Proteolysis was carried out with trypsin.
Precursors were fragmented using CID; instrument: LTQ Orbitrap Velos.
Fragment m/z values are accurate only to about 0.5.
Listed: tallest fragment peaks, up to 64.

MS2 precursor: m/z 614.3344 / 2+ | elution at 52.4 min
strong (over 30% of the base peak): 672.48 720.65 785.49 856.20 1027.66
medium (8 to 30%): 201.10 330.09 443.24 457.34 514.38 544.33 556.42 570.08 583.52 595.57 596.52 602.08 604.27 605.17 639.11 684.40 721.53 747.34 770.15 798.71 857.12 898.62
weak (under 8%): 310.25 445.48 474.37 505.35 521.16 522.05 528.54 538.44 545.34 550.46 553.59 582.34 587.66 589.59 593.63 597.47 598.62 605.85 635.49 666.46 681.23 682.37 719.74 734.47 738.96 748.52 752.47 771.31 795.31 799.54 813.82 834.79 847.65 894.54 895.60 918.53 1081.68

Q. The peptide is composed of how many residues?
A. Residues: 10.

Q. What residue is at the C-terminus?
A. K = lysine.

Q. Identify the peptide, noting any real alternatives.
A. TVEIIQSFYK
ID confidence: 99%

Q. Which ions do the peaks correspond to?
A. b2 201.10; y2 310.25; b3 330.09; b4 443.24; y3 457.34; y8++ 514.38; b5-H2O 538.44; y4 544.33; y4 13C 545.34; b5 556.42; prec-H2O++ 605.17; b6-H2O 666.46; y5 672.48; b6 684.40; y6 785.49; y7 898.62; b8 918.53; y8 1027.66; b9 1081.68